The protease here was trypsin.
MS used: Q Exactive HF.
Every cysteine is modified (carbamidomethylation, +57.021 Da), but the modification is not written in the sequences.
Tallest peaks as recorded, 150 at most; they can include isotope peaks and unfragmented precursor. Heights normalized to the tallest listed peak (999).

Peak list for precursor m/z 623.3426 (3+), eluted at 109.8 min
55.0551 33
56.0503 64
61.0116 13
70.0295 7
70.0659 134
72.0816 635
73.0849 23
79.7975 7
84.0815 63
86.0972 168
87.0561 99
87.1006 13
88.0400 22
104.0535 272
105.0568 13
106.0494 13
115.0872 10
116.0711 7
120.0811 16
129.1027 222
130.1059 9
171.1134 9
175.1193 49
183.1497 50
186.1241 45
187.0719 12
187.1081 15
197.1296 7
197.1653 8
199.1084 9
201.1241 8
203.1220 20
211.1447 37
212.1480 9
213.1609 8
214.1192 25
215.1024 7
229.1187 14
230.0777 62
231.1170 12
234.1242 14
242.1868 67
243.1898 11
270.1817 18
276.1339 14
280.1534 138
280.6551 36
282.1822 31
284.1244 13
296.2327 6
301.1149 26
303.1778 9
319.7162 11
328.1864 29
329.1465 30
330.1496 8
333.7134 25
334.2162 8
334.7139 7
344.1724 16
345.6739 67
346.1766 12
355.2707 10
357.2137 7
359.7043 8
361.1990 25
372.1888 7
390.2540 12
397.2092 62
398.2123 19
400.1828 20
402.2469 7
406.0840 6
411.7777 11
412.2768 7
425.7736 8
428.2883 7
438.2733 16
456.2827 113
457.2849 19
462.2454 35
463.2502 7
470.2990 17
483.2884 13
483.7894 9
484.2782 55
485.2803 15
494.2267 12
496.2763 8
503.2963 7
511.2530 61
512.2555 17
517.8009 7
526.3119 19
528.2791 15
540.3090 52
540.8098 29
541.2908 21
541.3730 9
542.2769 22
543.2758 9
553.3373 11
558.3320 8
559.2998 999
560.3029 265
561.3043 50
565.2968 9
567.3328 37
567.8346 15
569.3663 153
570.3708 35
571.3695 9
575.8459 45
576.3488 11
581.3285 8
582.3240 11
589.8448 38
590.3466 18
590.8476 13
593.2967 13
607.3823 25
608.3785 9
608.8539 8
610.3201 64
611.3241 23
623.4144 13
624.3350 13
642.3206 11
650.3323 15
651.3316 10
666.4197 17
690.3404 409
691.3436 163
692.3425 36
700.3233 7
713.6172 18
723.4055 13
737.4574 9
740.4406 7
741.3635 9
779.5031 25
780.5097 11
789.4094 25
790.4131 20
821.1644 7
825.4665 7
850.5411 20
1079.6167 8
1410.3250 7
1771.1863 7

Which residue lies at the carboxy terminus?
It is arginine (R).

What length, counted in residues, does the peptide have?
16 residues.

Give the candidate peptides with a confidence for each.
IKLDVPLADNVMPTWR, 0.99

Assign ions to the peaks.
y1	175.1193
y2	361.1990
y3	462.2454
y4	559.2998
y4++	280.1534
y5	690.3404
y5++	345.6739
y6	789.4094
y11++	650.3323
b2	242.1868
b3	355.2707
b4	470.2990
b5	569.3663
b6	666.4197
b6++	333.7134
b7	779.5031
b7++	390.2540
b8	850.5411
b8++	425.7736
b9++	483.2884
b10	1079.6167
b10++	540.3090
b11++	589.8448
y2-NH3	344.1724
y4-H2O	541.2908
y4-NH3	542.2769
y10-NH3++	593.2967
b11-NH3++	581.3285
a5	541.3730
int. PT-CO	171.1134
int. PL-CO	183.1497
int. NV-CO	186.1241
int. AD	187.0719
int. DV-CO	187.1081
int. VP	197.1296
int. PT	199.1084
int. LD-CO	201.1241
int. VM-CO	203.1220
int. PL	211.1447
int. NV	214.1192
int. DV	215.1024
int. LD	229.1187
int. DN	230.0777
int. VM	231.1170
int. PLA	282.1822
int. ADN	301.1149
int. LDV	328.1864
int. DNV	329.1465
int. MPT	330.1496
int. KLD	357.2137
int. PLAD	397.2092
int. ADNV	400.1828
int. KLDV	456.2827
int. PLADN	511.2530
int. PLADNV	610.3201
immonium P	70.0659
immonium V	72.0816
immonium K-NH3	84.0815
immonium L/I	86.0972
immonium N	87.0561
immonium D	88.0400
immonium M	104.0535
immonium V 13C	73.0849
immonium L/I 13C	87.1006
immonium M 13C	105.0568
int. PL 13C	212.1480
b2 13C	243.1898
y4++ 13C	280.6551
b6++ 13C	334.2162
y5++ 13C	346.1766
int. PLAD 13C	398.2123
int. KLDV 13C	457.2849
y3 13C	463.2502
b9++ 13C	483.7894
int. PLADN 13C	512.2555
b10++ 13C	540.8098
y4-NH3 13C	543.2758
y4 13C	560.3029
y4 13C2	561.3043
b5 13C	570.3708
b5 13C2	571.3695
b11++ 13C	590.3466
b11++ 13C2	590.8476
int. PLADNV 13C	611.3241
y5 13C	691.3436
y5 13C2	692.3425
b7 13C	780.5097
y6 13C	790.4131

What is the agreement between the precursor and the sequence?
Compared with the calculated m/z (623.3415), the error amounts to +1.8 ppm.

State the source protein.
Alcohol dehydrogenase (NADP ) (CNAG_01896, J9VUF9), residues 137 to 152.